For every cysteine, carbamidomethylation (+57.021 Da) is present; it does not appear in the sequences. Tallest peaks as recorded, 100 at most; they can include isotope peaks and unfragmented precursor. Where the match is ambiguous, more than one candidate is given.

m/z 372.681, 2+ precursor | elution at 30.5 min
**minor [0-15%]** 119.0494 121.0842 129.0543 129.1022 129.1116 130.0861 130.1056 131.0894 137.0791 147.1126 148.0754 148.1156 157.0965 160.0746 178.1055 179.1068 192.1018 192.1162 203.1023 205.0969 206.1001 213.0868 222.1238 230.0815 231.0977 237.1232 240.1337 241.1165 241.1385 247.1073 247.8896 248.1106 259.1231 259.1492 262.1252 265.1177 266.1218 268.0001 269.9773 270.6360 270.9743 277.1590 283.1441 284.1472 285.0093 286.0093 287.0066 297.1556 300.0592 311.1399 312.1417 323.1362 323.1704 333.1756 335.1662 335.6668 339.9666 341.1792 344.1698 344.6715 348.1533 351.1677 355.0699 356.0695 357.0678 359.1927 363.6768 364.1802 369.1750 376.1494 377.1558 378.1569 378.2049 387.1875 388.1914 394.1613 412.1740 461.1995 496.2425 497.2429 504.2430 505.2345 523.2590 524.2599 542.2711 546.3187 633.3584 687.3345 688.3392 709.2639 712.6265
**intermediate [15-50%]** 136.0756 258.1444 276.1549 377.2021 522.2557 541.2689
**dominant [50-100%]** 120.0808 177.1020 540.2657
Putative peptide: GFYTEK
Assignment confidence: confident
Modifications: none | Formula: C35H49N7O11 | Calculated mass: 743.3490 Da | Explained intensity: 88% | Source protein: Calcium/calmodulin-dependent protein kinase type 1D (CAMK1D, Q8IU85) | Species: Homo sapiens | Order not shown by the fragments: none
Assigned peaks:
- 120.0808: F immonium
- 121.0842: F immonium isotope
- 129.1022: y1-H2O+
- 130.0861: y1-NH3+
- 130.1056: y1-H2O+ isotope
- 131.0894: y1-NH3+ isotope
- 136.0756: Y immonium
- 137.0791: Y immonium isotope
- 147.1126: y1+
- 148.1156: y1+ isotope
- 177.1020: a2+
- 178.1055: a2+ isotope
- 179.1068: a2+ 2nd isotope
- 203.1023: internal TE-CO
- 205.0969: b2+
- 206.1001: b2+ isotope
- 213.0868: internal TE-H2O
- 231.0977: internal TE
- 237.1232: internal YT-CO
- 247.1073: internal YT-H2O
- 248.1106: internal YT-H2O isotope
- 258.1444: y2-H2O+
- 259.1492: y2-H2O+ isotope
- 262.1252: y4-NH3++
- 265.1177: internal YT
- 266.1218: internal YT isotope
- 270.6360: y4++
- 276.1549: y2+
- 277.1590: y2+ isotope
- 283.1441: internal FY-CO
- 284.1472: internal FY-CO isotope
- 311.1399: internal FY
- 335.1662: y5-H2O++
- 335.6668: y5-H2O++ isotope
- 344.1698: y5++
- 344.6715: y5++ isotope
- 359.1927: y3-H2O+
- 363.6768: prec-H2O++
- 364.1802: prec-H2O++ isotope
- 376.1494: internal YTE-H2O
- 377.1558: internal YTE-H2O isotope
- 377.2021: y3+
- 378.1569: internal YTE-H2O 2nd isotope
- 378.2049: y3+ isotope
- 394.1613: internal YTE
- 522.2557: y4-H2O+
- 523.2590: y4-H2O+ isotope
- 524.2599: y4-H2O+ 2nd isotope
- 540.2657: y4+
- 541.2689: y4+ isotope
- 542.2711: y4+ 2nd isotope
- 687.3345: y5+

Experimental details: The sample originates from Homo sapiens. The peptides result from digestion with trypsin. Ions fragmented via HCD.